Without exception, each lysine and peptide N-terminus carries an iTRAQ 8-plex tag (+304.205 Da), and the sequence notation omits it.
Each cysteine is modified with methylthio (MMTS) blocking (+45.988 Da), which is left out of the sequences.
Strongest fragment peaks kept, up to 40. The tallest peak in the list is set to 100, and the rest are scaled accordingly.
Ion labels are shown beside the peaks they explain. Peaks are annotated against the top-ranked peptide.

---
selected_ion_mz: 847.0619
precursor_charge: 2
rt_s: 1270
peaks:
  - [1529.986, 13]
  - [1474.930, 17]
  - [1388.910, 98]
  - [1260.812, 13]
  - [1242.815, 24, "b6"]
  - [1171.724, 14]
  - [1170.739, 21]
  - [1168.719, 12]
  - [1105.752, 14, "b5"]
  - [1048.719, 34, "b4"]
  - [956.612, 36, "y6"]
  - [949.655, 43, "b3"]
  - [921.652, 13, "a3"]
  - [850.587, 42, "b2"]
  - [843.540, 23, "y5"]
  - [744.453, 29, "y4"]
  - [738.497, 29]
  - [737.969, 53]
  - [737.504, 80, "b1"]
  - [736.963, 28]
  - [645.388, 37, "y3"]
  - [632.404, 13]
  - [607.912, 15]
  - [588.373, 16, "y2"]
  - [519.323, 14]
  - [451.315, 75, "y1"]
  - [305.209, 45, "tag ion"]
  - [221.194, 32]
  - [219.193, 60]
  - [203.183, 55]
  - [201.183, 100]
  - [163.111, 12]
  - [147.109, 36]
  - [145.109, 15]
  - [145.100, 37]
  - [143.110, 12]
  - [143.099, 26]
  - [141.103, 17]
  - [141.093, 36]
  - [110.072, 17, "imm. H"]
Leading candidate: KLVVGHK
Confidence: firm
PTMs: only the fixed ones
Calculated monoisotopic mass: 1692.1178 Da
Mass error: -5.1 ppm
Protein: Myoglobin (GLBB, A0A0V1HP80)
Protein's organism: Trichinella pseudospiralis
Neutral mass: 1692.109 Da

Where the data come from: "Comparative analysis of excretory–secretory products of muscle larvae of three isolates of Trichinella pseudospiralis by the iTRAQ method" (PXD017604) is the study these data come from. Biological source: Trichinella pseudospiralis. The sample: material: excretory-secretory products of muscle larvae; time: muscle larva stage; isolates mixed: USA, Australia, Russia (2 channels each). Proteolytic enzyme: trypsin. Instrument of acquisition: Q Exactive.